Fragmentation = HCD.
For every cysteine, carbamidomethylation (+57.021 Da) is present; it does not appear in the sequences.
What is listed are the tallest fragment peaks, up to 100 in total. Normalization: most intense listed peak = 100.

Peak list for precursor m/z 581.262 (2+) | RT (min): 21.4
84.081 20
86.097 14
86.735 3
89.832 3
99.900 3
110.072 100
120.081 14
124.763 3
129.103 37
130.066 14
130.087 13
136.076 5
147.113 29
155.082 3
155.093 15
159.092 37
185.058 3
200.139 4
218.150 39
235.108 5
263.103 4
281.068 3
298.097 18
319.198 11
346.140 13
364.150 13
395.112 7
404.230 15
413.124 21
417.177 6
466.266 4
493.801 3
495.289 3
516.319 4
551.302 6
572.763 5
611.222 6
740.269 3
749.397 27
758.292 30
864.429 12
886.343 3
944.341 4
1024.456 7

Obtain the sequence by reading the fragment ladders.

In neutral form, the 2+ precursor at m/z 581.262 has a mass of 1160.509 Da.

Stepping through the y ions from the C-terminus, beginning from water plus a proton (19.018):
y1 147.113: +128.095 = K
y2 218.150: +71.037 = A
y3 404.230: +186.080 = W
y4 551.302: +147.072 = F
y6 749.397: +198.095 = a gap (could be P + T, in either order)
y7 864.429: +115.032 = D
y8 1024.456: +160.027 = C(+57.02)
Subtracting the last y ion from MH+: 137.06 = H

b ladder (N-terminus first), start = proton (1.007):
b2 298.097: +297.090 = a gap (could be C(+57.02) + H, in either order)
b3 413.124: +115.027 = D
b5 611.222: +198.098 = a gap (could be P + T, in either order)
b6 758.292: +147.070 = F
From the last b ion up to MH+ less water: 385.21 = a gap, not read here

The steps fix HCD{198.098}FWAK, where a mass stands for residues that they leave open.

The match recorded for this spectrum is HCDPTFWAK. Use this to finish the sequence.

- PT: calculated 198.100, observed 198.098
Total: 1160.507 Da calculated, 1160.509 Da from the precursor.

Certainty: very high
Explained peaks: {"immonium H": 110.072, "y2": 218.150, "immonium W": 159.092, "y1-H2O": 129.103, "b6": 758.292, "y1": 147.113, "y6": 749.397, "b3": 413.124, "immonium K-NH3": 84.081, "b2": 298.097, "y3": 404.230, "immonium F": 120.081, "y1-NH3": 130.087, "y7": 864.429, "b3-H2O": 395.112, "y8": 1024.456, "y4": 551.302, "b5": 611.222, "y2-H2O": 200.139}